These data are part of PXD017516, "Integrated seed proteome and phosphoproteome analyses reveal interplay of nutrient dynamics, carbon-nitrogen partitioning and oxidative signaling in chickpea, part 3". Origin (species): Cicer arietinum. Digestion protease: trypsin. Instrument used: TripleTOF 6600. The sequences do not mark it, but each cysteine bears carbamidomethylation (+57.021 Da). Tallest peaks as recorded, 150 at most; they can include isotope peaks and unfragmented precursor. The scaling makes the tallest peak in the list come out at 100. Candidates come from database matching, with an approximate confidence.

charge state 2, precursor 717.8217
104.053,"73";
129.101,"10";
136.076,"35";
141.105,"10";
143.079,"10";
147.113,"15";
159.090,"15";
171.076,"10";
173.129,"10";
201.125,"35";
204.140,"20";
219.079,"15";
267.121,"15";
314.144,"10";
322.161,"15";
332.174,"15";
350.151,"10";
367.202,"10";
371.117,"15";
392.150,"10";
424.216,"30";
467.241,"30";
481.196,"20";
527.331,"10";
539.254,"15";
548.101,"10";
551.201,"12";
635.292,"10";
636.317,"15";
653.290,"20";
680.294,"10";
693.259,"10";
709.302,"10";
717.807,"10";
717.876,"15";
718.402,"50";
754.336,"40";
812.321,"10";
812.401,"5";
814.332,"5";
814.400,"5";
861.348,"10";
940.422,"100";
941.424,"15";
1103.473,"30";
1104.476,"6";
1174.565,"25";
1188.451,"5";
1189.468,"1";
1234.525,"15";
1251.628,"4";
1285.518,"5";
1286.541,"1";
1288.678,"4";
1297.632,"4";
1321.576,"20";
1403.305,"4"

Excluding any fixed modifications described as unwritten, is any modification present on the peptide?
The answer is no.

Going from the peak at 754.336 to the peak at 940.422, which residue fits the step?
Gap: 186.086 | Match: tryptophan (W) | Residue mass: 186.079

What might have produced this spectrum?
LSMYWTNDGYGK, probability 0.99

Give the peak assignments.
104.05 → Imm-M
136.08 → Imm-Y
147.11 → y1
159.09 → Imm-W
173.13 → a2
201.13 → b2
219.08 → int SM
350.15 → int YW
367.20 → y3
424.22 → y4
481.20 → int MYW
539.25 → y5
635.29 → y6-H2O
653.29 → y6
709.30 → precursor-NH3++
754.34 → y7
940.42 → y8
941.42 → y8 M+1
1103.47 → y9
1104.48 → y9 M+1
1234.53 → y10
1321.58 → y11

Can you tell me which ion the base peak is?
m/z 940.422 corresponds to y8, i.e. the last 8 residues (WTNDGYGK), charge 1+.

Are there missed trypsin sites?
The peptide contains none.